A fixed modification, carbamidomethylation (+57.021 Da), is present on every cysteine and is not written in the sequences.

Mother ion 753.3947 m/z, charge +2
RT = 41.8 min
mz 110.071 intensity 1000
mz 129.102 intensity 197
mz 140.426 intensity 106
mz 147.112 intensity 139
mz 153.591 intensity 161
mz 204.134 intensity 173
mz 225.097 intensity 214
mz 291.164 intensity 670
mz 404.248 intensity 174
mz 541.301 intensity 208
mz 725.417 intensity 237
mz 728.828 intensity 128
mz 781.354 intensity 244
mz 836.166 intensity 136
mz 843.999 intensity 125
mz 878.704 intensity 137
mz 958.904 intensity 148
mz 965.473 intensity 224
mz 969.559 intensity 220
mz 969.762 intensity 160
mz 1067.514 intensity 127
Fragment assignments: 147.112 is y1; 204.134 is y2; 291.164 is y3; 404.248 is y4; 541.301 is y5; 725.417 is y7; 969.559 is y9; 781.354 is b7; 965.473 is b9; 129.102 is y1-H2O; 110.071 is imm. H
Peptide: LDNGHMILAHISGK
Reliability: 99%
Modified residues: none; Calculated monoisotopic mass: 1504.7820 Da; Share of listed intensity explained: 71%; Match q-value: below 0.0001; From protein: Translation initiation factor IF-1 (infA, A0A0K2GAM5); Organism: Nitrospira moscoviensis; Stretches of unproven order: L1-H5, M6-I7, L8-A9

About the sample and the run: This one is from Nitrospira moscoviensis. Recorded for this sample: run type: fraction series; strain: M-1; genome: NZ_CP011801.1; material: cells; medium: NOB mineral salts medium with nitrite; setting: membrane bioreactor, steady state; extract: soluble protein fraction, high pH reversed-phase fractionated; fraction: high pH fraction 6. The protease used was trypsin. MS instrument: Q Exactive.